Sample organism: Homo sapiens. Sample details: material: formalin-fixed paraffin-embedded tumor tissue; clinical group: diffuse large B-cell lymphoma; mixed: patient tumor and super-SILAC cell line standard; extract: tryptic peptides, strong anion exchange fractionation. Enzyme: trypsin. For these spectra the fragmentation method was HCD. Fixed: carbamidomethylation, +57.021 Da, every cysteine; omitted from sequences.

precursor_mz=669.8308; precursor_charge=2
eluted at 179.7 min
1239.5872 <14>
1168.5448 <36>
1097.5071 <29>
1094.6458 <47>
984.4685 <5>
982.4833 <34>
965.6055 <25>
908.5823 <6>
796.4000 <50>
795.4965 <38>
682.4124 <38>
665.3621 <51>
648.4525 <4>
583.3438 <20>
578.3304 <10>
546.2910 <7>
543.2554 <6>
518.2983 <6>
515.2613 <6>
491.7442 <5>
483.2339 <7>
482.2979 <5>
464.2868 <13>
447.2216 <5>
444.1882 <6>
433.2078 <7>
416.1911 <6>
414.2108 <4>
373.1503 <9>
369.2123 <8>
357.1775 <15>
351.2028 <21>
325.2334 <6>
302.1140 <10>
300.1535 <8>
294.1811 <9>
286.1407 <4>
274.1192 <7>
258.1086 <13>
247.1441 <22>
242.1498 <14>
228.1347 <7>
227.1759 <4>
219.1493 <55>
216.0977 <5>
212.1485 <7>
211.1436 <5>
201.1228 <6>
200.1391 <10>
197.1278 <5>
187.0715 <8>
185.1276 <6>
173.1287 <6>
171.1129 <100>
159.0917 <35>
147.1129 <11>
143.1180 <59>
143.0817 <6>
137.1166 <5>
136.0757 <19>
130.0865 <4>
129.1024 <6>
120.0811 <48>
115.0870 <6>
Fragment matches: y1 147.1129 | y2 294.1811 | y3 351.2028 | y4 464.2868 | y5 578.3304 | y6 665.3621 | y7 796.4000 | y8 982.4833 | y8^2 491.7442 | y9 1097.5071 | y10 1168.5448 | y11 1239.5872 | b2 171.1129 | b3 242.1498 | b4 357.1775 | b5 543.2554 | y1-H2O 129.1024 | y1-NH3 130.0865 | y8-NH3^2 483.2339 | a2 143.1180 | a5 515.2613 | internal-AA-CO 115.0870 | internal-AA 143.0817 | internal-AD 187.0715 | internal-NL-CO 200.1391 | internal-NL 228.1347 | internal-AAD 258.1086 | internal-DW-CO 274.1192 | internal-DW 302.1140 | internal-ADW 373.1503 | internal-AADW 444.1882 | immonium F 120.0811 | immonium W 159.0917
Suggested sequence: VAADWMSNLGFK 99%
Modifications: none
Calculated monoisotopic mass: 1337.6438 Da
Intensity explained: 63%
Protein: Formin-like protein 1 (FMNL1, O95466)
Location: 100-111
Protein's organism: Homo sapiens
Residues whose order the peaks leave open: none